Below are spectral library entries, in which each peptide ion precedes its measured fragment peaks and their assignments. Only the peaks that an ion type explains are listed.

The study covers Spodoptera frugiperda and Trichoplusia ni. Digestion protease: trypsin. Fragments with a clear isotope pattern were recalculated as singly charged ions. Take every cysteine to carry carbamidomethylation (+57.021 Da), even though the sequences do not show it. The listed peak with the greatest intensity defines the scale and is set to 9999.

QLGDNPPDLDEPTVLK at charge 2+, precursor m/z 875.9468
129.10	1648 = y1-18
130.09	1063 = y1-17
147.11	2003 = y1
173.06	621 = internal-GD
181.10	758 = internal-PT-18
199.11	497 = internal-PT
202.08	521 = internal-DN-28
214.15	3750 = a2
224.14	980 = b2-18
225.12	1777 = b2-17
230.08	596 = internal-DN
242.15	1318 = b2
260.20	2291 = y2
282.14	521 = b3-17
287.10	1428 = internal-GDN
310.14	1307 = internal-PPD
359.26	607 = y3
396.19	1611 = b4-18
397.17	1047 = b4-17
414.20	701 = b4
423.23	597 = internal-PPDL
441.20	528 = internal-PDLD
510.23	1239 = b5-18
511.21	1339 = b5-17
528.24	566 = b5
538.25	1874 = internal-PPDLD
557.36	3908 = y5
570.24	514 = internal-PDLDE
667.29	1968 = internal-PPDLDE
668.40	956 = y6-18
686.41	1460 = y6
801.44	821 = y7
914.52	973 = y8
1029.55	817 = y9
1126.60	4560 = y10
1176.51	676 = b11-18
1205.64	878 = y11-18
1223.65	9999 = y11
1337.69	521 = y12
Est. probability: 0.99